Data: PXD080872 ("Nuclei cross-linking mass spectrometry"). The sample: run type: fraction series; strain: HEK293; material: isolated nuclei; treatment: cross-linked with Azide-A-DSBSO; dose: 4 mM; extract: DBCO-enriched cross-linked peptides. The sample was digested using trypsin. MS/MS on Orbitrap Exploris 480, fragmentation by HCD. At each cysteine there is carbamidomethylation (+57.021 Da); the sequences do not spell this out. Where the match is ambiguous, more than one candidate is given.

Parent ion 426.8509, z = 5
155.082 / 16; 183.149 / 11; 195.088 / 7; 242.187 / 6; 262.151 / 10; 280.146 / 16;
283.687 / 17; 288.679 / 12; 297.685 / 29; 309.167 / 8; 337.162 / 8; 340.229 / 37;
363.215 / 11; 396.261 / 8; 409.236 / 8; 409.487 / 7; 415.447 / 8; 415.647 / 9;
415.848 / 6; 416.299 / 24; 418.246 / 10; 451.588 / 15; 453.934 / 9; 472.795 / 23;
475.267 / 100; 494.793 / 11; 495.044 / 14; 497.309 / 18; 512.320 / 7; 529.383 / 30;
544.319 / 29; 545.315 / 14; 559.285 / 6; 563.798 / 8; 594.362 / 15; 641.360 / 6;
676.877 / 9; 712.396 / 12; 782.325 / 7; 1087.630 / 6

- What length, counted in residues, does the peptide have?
  Number of residues: 20.

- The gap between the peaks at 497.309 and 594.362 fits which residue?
  A gap of 97.053 fits proline (P), residue mass 97.053.

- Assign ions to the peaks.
  y3 416.30
y4 529.38
y9 1087.63
y9^2 544.32
y9^3 363.22
y11^2 641.36
y12^2 676.88
y12^3 451.59
y13^2 712.40
y13^3 475.27
y15^3 545.32
y19^5 415.45
b2 155.08
b4 396.26
b5 497.31
b6 594.36
b6^2 297.69
y9-64^2 512.32
b6-18^2 288.68
int(GH) 195.09
int(LK) 242.19
int(AAGH) 337.16
y19^5 iso1 415.65
y19^5 iso2 415.85

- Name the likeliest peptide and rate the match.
  GPLKTPIAAGHPSM[Oxidation]NLLLRK (confidence 99%)